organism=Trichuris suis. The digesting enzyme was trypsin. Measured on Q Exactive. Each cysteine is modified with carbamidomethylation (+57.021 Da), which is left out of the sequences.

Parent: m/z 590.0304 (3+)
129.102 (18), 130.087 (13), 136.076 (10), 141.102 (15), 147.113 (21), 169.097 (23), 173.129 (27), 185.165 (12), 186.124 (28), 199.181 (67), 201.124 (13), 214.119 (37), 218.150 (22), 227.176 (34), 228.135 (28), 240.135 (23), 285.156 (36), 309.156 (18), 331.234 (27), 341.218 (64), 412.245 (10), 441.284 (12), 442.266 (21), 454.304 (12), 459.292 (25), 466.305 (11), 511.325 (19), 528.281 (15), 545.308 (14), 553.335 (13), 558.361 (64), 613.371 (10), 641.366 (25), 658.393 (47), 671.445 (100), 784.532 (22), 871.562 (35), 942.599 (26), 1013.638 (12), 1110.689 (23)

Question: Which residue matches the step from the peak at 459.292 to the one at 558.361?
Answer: The peaks are 99.069 apart, matching valine (V) with residue mass 99.068.

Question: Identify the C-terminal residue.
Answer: K, lysine.

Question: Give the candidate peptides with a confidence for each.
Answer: LLNVAFPAASILVQLAK
Probability: 99%
Not ruled out: none in contention

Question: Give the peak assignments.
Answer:
129.102  y1-H2O
130.087  y1-NH3
141.102  int PA-CO
147.113  y1
169.097  int PA
186.124  int NV-CO
199.181  a2
201.124  y2-NH3
214.119  int NV
218.150  y2
227.176  b2
228.135  int LN
240.135  int PAA
285.156  int NVA
331.234  y3
341.218  b3
441.284  y4-H2O
442.266  y4-NH3
454.304  int ILVQ
459.292  y4
511.325  b5
553.335  int PAASIL
558.361  y5
641.366  b6-NH3
658.393  b6
671.445  y6
784.532  y7
871.562  y8
942.599  y9
1013.638  y10
1110.689  y11

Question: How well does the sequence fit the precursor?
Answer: Calculated m/z 590.0292 implies an error of +2.0 ppm.

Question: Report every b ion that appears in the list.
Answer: b2, b3, b5 and b6.

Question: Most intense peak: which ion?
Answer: The signal at m/z 671.445 corresponds to y6, namely the last 6 residues (LVQLAK), charge 1+.